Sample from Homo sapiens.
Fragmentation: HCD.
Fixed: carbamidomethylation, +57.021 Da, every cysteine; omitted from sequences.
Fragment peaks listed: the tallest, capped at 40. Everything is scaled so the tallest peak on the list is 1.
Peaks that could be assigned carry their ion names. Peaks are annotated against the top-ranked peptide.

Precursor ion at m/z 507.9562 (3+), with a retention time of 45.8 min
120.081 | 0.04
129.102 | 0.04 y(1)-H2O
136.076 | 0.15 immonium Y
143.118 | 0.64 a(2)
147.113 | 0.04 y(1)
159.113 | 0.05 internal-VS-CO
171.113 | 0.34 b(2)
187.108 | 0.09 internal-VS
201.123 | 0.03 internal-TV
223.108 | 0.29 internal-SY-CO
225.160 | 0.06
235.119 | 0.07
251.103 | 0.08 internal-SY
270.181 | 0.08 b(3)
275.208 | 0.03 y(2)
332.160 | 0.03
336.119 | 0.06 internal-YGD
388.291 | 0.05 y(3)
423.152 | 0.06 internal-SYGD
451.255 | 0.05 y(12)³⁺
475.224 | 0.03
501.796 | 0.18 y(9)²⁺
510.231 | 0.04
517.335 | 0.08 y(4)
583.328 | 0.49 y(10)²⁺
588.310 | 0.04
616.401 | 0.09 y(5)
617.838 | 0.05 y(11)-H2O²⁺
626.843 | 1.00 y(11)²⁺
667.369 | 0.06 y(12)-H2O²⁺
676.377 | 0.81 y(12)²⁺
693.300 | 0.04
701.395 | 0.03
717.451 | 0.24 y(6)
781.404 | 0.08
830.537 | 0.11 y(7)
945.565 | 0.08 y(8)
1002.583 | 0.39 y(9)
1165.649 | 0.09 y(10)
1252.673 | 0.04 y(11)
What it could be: {"GLVSYGDITVELKK": "99%"}
Modified residues: none
Molecular formula: C69H116N16O22
Theoretical neutral mass: 1520.8450 Da
Explained intensity: 93%
From protein: Receptor-type tyrosine-protein phosphatase alpha (PTPRA, P18433)
Protein's organism: Homo sapiens
Precursor neutral mass: 1520.847 Da
Order not fixed by the main ion series: G1-L2